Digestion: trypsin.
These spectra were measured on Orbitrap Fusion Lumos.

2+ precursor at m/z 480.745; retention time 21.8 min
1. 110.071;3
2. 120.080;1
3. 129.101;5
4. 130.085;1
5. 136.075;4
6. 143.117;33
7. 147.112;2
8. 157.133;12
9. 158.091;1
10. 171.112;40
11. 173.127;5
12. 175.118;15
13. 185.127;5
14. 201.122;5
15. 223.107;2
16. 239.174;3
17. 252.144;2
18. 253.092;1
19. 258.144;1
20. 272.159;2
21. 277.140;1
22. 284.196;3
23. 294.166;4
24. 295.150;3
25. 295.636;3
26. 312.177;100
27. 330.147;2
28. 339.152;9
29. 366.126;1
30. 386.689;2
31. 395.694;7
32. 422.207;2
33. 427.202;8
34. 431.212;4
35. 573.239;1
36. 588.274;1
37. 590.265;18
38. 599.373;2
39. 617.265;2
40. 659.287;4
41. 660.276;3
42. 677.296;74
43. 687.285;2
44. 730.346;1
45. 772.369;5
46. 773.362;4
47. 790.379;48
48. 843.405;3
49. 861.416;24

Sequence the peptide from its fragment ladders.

The precursor is at m/z 480.745, its charge is 2+, and its neutral mass is 959.475 Da.

For the y series, read from the C-terminus and start from water plus a proton (19.018):
y1 175.118: +156.100 = R
y2 312.177: +137.059 = H
y3 427.202: +115.025 = D
y4 590.265: +163.063 = Y
y5 677.296: +87.031 = S
y6 790.379: +113.083 = L/I
y7 861.416: +71.037 = A
MH+ - last y ion: 99.07 = V

From a start of one proton (1.007), the b ions read from the N-terminal end:
b2 171.112: +170.105 = a mass that would fit A + V, or G + L/I
b3 284.196: +113.084 = L/I

The peptide matched here is VALSYDHR; its mass is calculated as 959.482 Da. The steps do not tell L from I, so the letters chosen there are not shown by the ladders.

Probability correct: 99%
Peak annotations:
immonium H: 110.07
immonium Y: 136.08
a2: 143.12
int. AL-CO: 157.13
y1-NH3: 158.09
b2: 171.11
int. LS-CO: 173.13
y1: 175.12
int. AL: 185.13
int. LS: 201.12
int. DH: 253.09
int. ALS: 272.16
b3: 284.20
y2-H2O: 294.17
y2-NH3: 295.15
y4++: 295.64
y2: 312.18
y5-H2O++: 330.15
y5++: 339.15
int. SYD: 366.13
y6-H2O++: 386.69
y6++: 395.69
y7-H2O++: 422.21
y3: 427.20
y7++: 431.21
y4-NH3: 573.24
y4: 590.27
y5-H2O: 659.29
y5-NH3: 660.28
y5: 677.30
y6-H2O: 772.37
y6: 790.38
y7-H2O: 843.41
y7: 861.42